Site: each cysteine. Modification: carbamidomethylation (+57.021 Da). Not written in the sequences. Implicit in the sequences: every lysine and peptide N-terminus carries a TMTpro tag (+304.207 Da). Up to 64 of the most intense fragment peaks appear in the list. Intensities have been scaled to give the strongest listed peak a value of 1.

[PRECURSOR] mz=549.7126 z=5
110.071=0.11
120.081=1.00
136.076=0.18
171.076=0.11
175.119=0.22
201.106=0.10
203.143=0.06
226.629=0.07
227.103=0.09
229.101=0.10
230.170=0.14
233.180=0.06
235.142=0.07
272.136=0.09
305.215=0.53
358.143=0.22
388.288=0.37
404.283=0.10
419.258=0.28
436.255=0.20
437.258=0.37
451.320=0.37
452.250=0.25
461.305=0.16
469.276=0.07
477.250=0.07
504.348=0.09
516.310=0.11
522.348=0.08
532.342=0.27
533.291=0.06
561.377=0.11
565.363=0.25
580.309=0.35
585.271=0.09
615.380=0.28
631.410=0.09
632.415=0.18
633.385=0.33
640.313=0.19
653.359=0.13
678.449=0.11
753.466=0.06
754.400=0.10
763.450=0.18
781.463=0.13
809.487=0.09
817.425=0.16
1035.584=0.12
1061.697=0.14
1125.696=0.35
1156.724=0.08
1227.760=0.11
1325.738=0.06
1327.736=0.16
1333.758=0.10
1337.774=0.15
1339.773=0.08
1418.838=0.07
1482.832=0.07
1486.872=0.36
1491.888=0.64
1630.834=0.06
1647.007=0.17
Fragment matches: 451.32 is y1 +K | 565.36 is y2 +N | 678.45 is y3 +L | 809.49 is y4 +M | 1035.58 is y6 +PE | 452.25 is b1 +M[+15.9949] | 580.31 is b2 +Q | 1125.70 is b4 +LK | 1482.83 is b7 +PME | 516.31 is b2-64 | 1061.70 is b4-64 | 1418.84 is b7-64 | 305.22 is cleaved tag
Peptide candidates:
1. M[+15.9949]QLKPMEINPEMLNK 0.99
Elemental formula: C102[13C]21H209N23[15N]6O33S3; Bond coverage: 9 of 14; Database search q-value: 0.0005; Protein's organism: Rattus norvegicus; Precursor neutral mass: 2743.527 Da

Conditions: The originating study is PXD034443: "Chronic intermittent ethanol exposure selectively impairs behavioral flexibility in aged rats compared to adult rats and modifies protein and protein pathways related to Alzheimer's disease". Material from Rattus norvegicus was analysed. Experimental condition: material: hippocampus; time: young adult (8 weeks old at start); tmt mix: ethanol gavage and water gavage rats; fraction: 10. Enzyme used for proteolysis: trypsin. Instrument for these spectra: Q Exactive HF.